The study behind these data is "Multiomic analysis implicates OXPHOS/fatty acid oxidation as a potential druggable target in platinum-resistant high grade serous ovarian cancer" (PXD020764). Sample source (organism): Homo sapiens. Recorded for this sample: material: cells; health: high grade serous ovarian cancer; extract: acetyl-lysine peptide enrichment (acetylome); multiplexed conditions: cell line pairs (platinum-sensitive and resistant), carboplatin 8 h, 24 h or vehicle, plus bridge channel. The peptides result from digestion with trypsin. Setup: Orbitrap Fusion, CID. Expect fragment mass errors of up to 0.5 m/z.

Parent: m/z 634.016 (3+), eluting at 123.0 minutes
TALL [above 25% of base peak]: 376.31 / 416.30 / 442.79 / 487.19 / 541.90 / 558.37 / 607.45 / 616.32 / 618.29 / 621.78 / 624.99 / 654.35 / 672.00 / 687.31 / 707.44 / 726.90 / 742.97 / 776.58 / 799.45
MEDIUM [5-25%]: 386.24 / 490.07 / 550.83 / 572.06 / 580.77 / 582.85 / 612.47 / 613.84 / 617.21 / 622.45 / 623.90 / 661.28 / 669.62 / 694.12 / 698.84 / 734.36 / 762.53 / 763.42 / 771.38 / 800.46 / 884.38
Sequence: [TMT6plex]-DANAK[Acetyl]LSELEAALQR - secure, 99%
Molecular formula: C78[13C]4H139N22[15N]O28
Explained intensity: 47%
Cleavages seen: 8 of 14
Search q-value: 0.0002
Peak identities: 416.30 = y3; 487.19 = y4; 558.37 = y5; 687.31 = y6; 771.38 = b5; 386.24 = b5(2+); 442.79 = b6(2+); 550.83 = b8(2+); 607.45 = b9(2+); 672.00 = b10(2+); 707.44 = b11(2+); 799.45 = b13(2+); 541.90 = b8-H2O(2+); 742.97 = y13(2+) or b12(2+)